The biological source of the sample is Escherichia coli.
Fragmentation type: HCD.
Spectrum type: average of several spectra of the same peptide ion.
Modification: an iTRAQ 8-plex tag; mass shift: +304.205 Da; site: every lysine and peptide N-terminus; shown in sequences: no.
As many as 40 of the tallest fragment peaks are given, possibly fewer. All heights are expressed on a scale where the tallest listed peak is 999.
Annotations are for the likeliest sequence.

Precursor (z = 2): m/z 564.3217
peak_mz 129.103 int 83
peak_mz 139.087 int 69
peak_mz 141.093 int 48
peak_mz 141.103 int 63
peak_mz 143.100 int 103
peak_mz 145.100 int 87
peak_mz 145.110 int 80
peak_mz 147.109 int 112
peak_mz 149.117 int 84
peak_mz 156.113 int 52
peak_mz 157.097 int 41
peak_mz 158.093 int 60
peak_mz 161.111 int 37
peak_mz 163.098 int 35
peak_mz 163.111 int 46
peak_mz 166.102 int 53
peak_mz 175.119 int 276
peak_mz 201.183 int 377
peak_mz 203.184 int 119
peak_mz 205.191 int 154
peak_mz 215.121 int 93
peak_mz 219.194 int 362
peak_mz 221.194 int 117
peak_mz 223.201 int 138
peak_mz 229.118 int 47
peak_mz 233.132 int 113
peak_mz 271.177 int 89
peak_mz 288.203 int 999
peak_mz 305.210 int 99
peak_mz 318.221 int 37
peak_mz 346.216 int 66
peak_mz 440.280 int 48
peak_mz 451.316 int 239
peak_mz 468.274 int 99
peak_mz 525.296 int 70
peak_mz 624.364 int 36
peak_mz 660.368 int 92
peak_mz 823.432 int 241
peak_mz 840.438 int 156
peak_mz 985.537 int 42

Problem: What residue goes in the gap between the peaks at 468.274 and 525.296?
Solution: The two peaks differ by 57.022; this matches glycine (G), residue mass 57.021.

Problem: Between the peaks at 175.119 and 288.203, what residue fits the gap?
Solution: The gap amounts to 113.084; the matching residue is leucine or isoleucine (L/I) at residue mass 113.084.

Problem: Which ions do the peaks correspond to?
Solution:
175.119,y1
288.203,y2
660.368,y6
468.274,b1
525.296,b2
624.364,b3
840.438,b5
158.093,y1-NH3
271.177,y2-NH3
440.280,a1
305.210,whole tag

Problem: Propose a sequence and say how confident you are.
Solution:
#1 YGVTDLR (confident)

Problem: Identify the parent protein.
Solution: Phenylalanine--tRNA ligase alpha subunit (pheS, P08312), residues 307 to 313.

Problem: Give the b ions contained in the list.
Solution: b1, b2, b3 and b5.